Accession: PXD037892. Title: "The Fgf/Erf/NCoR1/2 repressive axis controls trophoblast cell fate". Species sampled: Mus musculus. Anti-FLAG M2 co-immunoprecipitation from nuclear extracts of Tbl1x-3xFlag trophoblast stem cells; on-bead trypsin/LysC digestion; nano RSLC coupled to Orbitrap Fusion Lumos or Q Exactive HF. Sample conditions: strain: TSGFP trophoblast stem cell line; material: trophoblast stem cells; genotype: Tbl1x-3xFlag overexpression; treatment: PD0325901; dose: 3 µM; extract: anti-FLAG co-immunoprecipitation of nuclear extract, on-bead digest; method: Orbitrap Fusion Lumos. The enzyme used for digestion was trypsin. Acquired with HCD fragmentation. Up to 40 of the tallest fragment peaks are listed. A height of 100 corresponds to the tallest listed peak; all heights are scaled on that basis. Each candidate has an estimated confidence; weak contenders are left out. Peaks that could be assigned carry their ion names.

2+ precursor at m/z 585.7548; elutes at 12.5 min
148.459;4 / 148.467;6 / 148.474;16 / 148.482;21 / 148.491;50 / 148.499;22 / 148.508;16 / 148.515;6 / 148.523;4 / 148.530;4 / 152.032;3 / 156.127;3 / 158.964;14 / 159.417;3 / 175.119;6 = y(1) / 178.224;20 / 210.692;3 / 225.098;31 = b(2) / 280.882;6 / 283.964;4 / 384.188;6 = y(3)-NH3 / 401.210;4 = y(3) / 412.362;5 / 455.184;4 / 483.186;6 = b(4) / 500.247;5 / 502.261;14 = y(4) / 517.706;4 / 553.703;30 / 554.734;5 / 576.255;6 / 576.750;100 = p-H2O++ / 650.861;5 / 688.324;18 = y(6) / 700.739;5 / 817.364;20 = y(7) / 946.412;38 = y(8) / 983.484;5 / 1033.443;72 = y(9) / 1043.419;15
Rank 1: HSEEGETPER
Posterior probability: 0.99
Chemical formula: C46H71N15O21; Precursor error: +0.1 ppm; Matched intensity: 52%; Cleavages seen: 7 of 9; Neutral mass: 1169.495 Da